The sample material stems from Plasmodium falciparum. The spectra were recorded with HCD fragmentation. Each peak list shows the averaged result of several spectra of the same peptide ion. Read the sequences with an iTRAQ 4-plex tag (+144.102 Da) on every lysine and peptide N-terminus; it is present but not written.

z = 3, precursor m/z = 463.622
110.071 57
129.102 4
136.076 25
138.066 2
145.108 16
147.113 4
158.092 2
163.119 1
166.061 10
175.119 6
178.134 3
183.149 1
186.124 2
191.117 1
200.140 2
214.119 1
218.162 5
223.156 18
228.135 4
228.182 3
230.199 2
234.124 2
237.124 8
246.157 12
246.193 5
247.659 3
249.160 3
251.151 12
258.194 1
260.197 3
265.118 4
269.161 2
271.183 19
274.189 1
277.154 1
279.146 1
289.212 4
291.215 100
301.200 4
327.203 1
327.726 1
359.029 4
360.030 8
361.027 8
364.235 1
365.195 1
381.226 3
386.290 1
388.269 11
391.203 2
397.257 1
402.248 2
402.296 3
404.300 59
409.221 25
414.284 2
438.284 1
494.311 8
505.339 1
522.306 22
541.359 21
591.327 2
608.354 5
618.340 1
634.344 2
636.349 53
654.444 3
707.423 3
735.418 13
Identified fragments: 291.215 y1 | 404.300 y2 | 110.071 Imm-H | 636.349 b4 | 136.076 Imm-Y | 409.221 b2 | 522.306 b3 | 541.359 y3 | 271.183 y3²⁺ | 223.156 int. IH-CO | 145.108 tag ion | 735.418 b5 | 251.151 int. IH | 246.157 b1 | 494.311 a3 | 218.162 a1 | 608.354 a4 | 228.135 int. IN | 654.444 y4 | 707.423 a5 | 381.226 a2 | 249.160 int. YI-CO | 186.124 int. NV-CO | 200.140 int. IN-CO | 391.203 int. YIN | 214.119 int. NV | 274.189 y1-NH3 | 327.203 int. INV | 277.154 int. YI | 364.235 int. IHI | 327.726 y4²⁺ | 386.290 y2-H2O | 618.340 b4-H2O
Proposed peptides:
1. TYINVIHIK, 99%
Modifications: only the fixed ones | Matched intensity: 80% | Backbone bonds with an ion: 8 of 8